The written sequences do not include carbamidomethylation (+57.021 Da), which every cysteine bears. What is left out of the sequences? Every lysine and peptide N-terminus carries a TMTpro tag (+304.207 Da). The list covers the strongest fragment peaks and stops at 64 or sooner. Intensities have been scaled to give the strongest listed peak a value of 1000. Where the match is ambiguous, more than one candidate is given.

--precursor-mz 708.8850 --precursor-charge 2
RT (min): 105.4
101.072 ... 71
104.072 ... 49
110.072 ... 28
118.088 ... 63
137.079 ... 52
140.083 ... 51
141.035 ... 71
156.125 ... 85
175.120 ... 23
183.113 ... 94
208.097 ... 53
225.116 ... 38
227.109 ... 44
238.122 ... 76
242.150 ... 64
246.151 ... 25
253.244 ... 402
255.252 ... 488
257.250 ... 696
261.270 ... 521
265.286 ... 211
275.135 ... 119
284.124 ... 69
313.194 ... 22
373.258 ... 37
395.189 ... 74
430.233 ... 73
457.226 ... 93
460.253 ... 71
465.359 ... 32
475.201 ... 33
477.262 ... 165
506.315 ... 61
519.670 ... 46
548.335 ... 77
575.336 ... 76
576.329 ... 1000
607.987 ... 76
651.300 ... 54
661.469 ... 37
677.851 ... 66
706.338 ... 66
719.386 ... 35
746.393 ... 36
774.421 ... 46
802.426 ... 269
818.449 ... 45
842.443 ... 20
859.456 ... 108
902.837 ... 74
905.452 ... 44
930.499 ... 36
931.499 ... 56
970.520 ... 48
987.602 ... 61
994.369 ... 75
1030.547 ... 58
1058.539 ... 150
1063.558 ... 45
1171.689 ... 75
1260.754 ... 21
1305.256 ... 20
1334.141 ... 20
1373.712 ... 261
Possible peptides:
1. DGVPEGAQLQV (prob. 0.99)
PTMs: only the fixed ones
Backbone bonds with an ion: 7 of 10
Observed mass: 1415.755 Da
Fragment annotation:
mz,ion
118.088,y_1
477.262,b_2
576.329,b_3
802.426,b_5
859.456,b_6
930.499,b_7
1058.539,b_8
548.335,a_3
1030.547,a_8
284.124,int(PEG)
101.072,imm Q

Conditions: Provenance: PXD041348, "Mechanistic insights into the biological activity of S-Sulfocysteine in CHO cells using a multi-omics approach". The sample comes from Cricetulus griseus. Sample details: run type: fraction series; strain: CHO-K1 GS; material: cells; extract: tryptic peptides, high pH reversed-phase fraction; fraction: fraction 1. Cleaved with trypsin. Spectra were acquired on timsTOF Pro.